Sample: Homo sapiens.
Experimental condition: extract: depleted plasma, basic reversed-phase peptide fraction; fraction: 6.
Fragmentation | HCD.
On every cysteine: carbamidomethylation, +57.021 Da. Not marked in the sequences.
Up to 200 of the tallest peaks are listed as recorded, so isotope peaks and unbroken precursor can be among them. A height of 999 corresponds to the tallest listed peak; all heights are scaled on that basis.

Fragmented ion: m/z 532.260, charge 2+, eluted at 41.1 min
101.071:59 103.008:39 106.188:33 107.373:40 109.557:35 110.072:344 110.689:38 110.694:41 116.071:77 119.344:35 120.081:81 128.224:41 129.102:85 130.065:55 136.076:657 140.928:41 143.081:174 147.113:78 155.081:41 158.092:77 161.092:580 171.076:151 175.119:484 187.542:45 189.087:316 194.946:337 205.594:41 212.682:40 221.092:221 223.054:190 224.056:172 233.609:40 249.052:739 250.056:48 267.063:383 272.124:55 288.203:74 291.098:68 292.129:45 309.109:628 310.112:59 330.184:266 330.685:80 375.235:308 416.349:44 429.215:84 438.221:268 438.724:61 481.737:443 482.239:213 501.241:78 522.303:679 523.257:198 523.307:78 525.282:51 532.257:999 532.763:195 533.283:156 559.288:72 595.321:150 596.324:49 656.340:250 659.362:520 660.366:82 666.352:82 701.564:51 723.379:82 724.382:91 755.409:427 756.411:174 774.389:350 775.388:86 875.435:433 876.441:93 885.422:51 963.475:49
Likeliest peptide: TSTDHFSLR (confidence 0.99)
Mods: none; Matched intensity: 54%; Protein: Apolipoprotein B-100 (APOB, P04114); Protein positions: 1378-1386; Order taken from the database: none
Annotation:
110.07 H immonium
120.08 F immonium
158.09 y1-NH3
161.09 a2
171.08 b2-H2O
175.12 y1
189.09 b2
272.12 b3-H2O
288.20 y2
330.18 y5^2
330.69 y5^2 M+1
375.24 y3
429.22 y7-H2O^2
438.22 y7^2
438.72 y7^2 M+1
481.74 y8^2
482.24 y8^2 M+1
522.30 y4
523.26 prec-H2O^2
523.31 y4 M+1
532.26 prec^2
532.76 prec^2 M+1
659.36 y5
660.37 y5 M+1
774.39 y6
775.39 y6 M+1
875.44 y7
876.44 y7 M+1